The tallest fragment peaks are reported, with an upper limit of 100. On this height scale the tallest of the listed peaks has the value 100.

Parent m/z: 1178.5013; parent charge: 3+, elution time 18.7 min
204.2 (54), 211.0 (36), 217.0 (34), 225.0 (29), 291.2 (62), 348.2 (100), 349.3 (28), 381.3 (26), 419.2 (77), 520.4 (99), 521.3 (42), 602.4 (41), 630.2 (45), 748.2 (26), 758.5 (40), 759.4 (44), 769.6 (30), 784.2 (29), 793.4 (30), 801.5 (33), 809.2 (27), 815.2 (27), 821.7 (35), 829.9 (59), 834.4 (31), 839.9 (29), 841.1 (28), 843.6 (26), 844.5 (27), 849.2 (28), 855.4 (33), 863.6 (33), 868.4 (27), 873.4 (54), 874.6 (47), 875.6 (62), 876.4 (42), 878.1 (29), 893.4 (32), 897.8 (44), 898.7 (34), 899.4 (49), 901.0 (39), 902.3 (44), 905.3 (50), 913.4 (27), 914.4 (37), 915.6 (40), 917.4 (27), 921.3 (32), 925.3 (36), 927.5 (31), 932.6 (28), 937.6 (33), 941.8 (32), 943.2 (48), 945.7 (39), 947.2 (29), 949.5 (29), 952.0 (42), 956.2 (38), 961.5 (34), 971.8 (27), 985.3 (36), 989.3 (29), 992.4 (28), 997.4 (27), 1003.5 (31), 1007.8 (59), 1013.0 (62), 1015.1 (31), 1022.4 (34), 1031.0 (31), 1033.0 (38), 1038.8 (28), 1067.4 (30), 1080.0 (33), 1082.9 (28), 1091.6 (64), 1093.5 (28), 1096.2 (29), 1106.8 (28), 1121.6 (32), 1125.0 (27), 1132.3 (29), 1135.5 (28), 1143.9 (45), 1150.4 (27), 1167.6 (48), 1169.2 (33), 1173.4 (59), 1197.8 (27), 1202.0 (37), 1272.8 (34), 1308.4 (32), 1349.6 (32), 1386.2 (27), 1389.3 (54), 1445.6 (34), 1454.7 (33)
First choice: SSSSGSHQDSATSEGDRSVC(+57.02)SQSSSNSSQVTAGSGK
Assignment confidence: 90%
Could also be: none found
Precursor mass error: -0.6 ppm; Share of listed intensity explained: 24%; Bond coverage: 13 of 35; Protein match: CDKN2A-interacting protein (Cdkn2aip, Q8BI72); Residues: 187-222; Protein's organism: Mus musculus; Neutral mass: 3532.482 Da; Residues whose order the peaks leave open: S1-H7, S10-T12, S13-E14, G15-D16, R17-N26, S28-V30, G35-K36
Interpreted peaks:
348.2	y_4
520.4	y_6
419.2	y_5
291.2	y_3
1007.8	y_20++
873.4	b_9
204.2	y_2
630.2	b_7
521.3	y_6 M+1
758.5	b_8
901.0	b_27+++
1202.0	y_24++
801.5	y_24+++
921.3	y_10
834.4	y_9
1132.3	b_12
1093.5	y_22++
1197.8	b_24-H2O++

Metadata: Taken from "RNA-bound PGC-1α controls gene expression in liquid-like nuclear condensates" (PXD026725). The sample analysed here came from Mus musculus. Cleaved with trypsin. Low-resolution MS/MS; allow 0.5 m/z on fragment masses.